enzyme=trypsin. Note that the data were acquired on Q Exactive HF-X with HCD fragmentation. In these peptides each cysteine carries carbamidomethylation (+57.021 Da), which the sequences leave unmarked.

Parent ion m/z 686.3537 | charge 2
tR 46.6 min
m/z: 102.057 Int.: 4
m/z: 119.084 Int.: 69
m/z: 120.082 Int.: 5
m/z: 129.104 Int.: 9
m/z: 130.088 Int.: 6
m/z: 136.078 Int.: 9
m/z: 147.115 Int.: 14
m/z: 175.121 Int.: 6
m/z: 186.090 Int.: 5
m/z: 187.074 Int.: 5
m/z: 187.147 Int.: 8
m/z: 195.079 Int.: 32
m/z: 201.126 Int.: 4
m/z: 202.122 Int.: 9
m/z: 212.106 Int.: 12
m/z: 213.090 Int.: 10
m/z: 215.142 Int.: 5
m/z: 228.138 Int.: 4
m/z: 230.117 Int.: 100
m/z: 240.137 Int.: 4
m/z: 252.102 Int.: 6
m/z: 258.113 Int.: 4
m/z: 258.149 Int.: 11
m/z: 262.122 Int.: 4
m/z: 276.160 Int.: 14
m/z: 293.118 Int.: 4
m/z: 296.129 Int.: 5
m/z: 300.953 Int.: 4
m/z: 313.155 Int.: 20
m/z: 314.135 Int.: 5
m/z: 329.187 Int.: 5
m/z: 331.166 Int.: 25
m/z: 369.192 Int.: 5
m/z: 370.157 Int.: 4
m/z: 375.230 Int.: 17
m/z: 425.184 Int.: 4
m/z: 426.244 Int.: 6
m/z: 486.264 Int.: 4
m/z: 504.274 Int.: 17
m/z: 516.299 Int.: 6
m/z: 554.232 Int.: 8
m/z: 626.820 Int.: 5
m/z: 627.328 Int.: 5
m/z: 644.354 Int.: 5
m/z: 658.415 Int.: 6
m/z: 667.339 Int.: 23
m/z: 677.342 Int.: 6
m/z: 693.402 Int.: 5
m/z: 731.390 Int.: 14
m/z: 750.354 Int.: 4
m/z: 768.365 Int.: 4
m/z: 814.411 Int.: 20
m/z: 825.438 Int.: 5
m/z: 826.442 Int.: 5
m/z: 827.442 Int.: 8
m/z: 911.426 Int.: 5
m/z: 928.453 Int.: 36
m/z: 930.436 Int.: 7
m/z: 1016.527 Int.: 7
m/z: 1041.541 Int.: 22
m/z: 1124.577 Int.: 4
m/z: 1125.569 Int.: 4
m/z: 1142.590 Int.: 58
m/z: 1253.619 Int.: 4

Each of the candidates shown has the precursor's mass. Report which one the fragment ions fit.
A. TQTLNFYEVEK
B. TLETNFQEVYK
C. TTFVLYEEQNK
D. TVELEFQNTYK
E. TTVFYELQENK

Option A: TQTLNFYEVEK. Per candidate, the matched b and y ions number 11 for A, 2 for B, 1 for C, 2 for D and 1 for E.

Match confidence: confident, 99%
Annotated peaks: y1 +K 147.115 | y2 +E 276.160 | y3 +V 375.230 | y4 +E 504.274 | y5 +Y 667.339 | y6 +F 814.411 | y7 +N 928.453 | y8 +L 1041.541 | y9 +T 1142.590 | b2 +TQ 230.117 | b3 +T 331.166 | y1-H2O 129.104 | y1-NH3 130.088 | y2-H2O 258.149 | y4-H2O 486.264 | y7-NH3 911.426 | y9-H2O 1124.577 | y9-NH3 1125.569 | y10-NH3 1253.619 | y10-H2O^2 626.820 | b2-H2O 212.106 | b2-NH3 213.090 | b3-H2O 313.155 | b4-H2O 426.244 | a2 202.122 | precursor-H2O^2 677.342 | internal-TL-CO 187.147 | internal-TL 215.142 | internal-LN 228.138 | internal-NF 262.122 | internal-YE 293.118 | internal-TLN 329.187 | internal-NFYE 554.232 | immonium E 102.057 | immonium F 120.082 | immonium Y 136.078 | y10-H2O^2 13C 627.328